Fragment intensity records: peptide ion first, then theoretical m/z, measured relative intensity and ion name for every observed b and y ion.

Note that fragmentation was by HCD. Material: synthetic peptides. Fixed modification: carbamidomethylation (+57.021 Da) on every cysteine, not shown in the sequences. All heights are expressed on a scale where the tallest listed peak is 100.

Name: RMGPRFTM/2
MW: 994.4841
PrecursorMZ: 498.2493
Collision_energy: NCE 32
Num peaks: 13
150.058 86 y1
251.106 100 y2
288.149 16 b2
299.666 67 b5++
345.170 16 b3
373.200 9 b6++
398.174 3 y3
423.724 26 b7++
442.223 7 b4
598.324 3 b5
651.328 11 y5
708.350 65 y6
839.390 66 y7

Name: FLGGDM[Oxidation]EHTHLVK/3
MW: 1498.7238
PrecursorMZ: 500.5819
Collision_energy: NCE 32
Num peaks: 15
147.113 27 y1
246.181 24 y2
261.160 15 b2
359.265 9 y3
367.719 2 y6++
432.240 1 y7++
496.324 8 y4
505.758 10 y8++
563.271 5 y9++
591.782 9 y10++
597.372 11 y5
620.293 100 y11++
676.835 22 y12++
734.431 10 y6
863.473 5 y7

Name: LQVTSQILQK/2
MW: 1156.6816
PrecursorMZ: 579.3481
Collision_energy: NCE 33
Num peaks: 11
147.113 61 y1
242.150 100 b2
275.171 19 y2
341.218 12 b3
388.255 40 y3
501.340 13 y4
529.298 13 b5
716.430 24 y6
770.441 6 b7
817.478 63 y7
916.546 80 y8

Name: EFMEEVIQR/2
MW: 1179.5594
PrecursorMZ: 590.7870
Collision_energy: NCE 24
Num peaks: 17
175.119 26 y1
277.118 49 b2
303.178 47 y2
387.211 4 y6++
408.159 10 b3
416.262 83 y3
452.731 42 y7++
515.330 66 y4
526.266 7 y8++
537.201 6 b4
644.373 95 y5
666.244 5 b5
765.312 6 b6
773.415 100 y6
878.396 2 b7
904.456 82 y7
1051.524 1 y8

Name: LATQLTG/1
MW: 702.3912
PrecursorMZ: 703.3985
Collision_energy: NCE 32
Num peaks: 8
177.087 15 y2
185.128 58 b2
286.176 38 b3
290.171 8 y3
414.235 100 b4
418.230 14 y4
527.319 36 b5
628.366 11 b6

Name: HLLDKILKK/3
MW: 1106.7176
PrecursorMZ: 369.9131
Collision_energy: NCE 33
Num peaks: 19
147.113 32 y1
251.150 100 b2
251.192 3 y4++
275.208 40 y2
315.239 2 y5++
360.724 6 b6++
364.234 24 b3
388.292 39 y3
429.295 2 y7++
479.261 43 b4
481.313 2 b8++
485.837 1 y8++
501.376 17 y4
607.356 18 b5
629.471 3 y5
720.440 4 b6
744.498 6 y6
833.524 1 b7
857.582 3 y7

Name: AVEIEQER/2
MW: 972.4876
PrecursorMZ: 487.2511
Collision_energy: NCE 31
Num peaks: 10
171.113 44 b2
175.119 10 y1
300.155 14 b3
304.162 7 y2
337.677 1 y5++
432.220 17 y3
561.263 39 y4
674.347 50 y5
803.389 100 y6
902.458 2 y7

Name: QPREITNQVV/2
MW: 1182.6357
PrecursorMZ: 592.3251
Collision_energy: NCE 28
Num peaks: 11
118.086 9 y1
217.155 34 y2
345.213 3 y3
420.222 38 b7++
484.251 93 b8++
533.786 20 b9++
624.346 12 b5
725.394 15 b6
839.437 44 b7
967.496 100 b8
1066.564 8 b9

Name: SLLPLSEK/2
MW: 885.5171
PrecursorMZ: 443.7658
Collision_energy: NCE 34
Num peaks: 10
147.113 11 y1
201.123 22 b2
276.155 5 y2
287.166 13 y5++
343.708 2 y6++
363.187 35 y3
411.260 2 b4
476.271 11 y4
573.324 100 y5
686.408 23 y6

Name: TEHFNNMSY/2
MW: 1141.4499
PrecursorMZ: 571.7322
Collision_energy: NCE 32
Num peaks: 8
182.081 100 y1
269.113 76 y2
368.156 42 b3
515.225 15 b4
629.268 15 b5
743.311 87 b6
874.351 28 b7
961.383 13 b8

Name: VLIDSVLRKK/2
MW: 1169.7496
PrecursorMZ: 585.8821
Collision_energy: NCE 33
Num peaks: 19
147.113 12 y1
213.160 68 b2
275.208 4 y2
326.244 3 b3
365.750 10 y6++
423.264 12 y7++
431.309 7 y3
441.271 4 b4
479.806 39 y8++
528.303 1 b5
536.348 24 y9++
544.393 16 y4
643.461 12 y5
730.493 66 y6
845.520 100 y7
896.556 5 b8
958.604 100 y8
1024.651 6 b9
1071.688 11 y9

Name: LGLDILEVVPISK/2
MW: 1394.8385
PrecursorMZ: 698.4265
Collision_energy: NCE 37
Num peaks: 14
147.113 2 y1
171.113 12 b2
234.145 32 y2
284.197 7 b3
347.229 4 y3
399.224 34 b4
444.282 100 y4
512.308 5 b5
543.350 13 y5
642.419 6 y6
771.461 10 y7
884.545 10 y8
997.629 2 y9
1112.656 3 y10